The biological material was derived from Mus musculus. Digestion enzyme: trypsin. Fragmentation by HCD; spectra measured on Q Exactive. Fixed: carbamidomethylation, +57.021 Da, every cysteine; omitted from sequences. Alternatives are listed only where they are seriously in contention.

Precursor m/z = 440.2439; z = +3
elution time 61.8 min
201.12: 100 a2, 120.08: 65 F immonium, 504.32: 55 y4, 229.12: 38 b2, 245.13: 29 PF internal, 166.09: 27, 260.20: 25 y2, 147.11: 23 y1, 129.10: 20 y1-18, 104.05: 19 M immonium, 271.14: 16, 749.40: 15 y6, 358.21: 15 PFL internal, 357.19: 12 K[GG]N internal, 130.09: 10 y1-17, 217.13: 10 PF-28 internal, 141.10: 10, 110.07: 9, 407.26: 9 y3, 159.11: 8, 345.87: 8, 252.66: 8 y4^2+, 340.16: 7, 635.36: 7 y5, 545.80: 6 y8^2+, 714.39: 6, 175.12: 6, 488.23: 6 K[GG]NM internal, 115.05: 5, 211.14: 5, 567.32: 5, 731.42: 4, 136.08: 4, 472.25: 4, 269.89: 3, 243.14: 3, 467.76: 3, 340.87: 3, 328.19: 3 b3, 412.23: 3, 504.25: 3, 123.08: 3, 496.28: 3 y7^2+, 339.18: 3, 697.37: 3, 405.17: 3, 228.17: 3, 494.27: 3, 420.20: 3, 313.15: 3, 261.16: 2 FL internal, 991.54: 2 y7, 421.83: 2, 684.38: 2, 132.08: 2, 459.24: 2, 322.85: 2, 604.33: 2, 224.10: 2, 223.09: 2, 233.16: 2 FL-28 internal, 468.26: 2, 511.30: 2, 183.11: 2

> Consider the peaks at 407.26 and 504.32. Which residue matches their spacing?
The residue matching the gap of 97.06 is proline (P), residue mass 97.05.

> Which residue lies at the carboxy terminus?
K = lysine.

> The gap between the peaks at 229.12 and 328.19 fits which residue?
Taking the difference yields 99.07, in agreement with valine (V), residue mass 99.07.

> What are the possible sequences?
DLVK[GG]NMPFLK
Estimated probability: 0.99

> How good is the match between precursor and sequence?
Theoretical m/z = 440.2444, thus error = -1.2 ppm.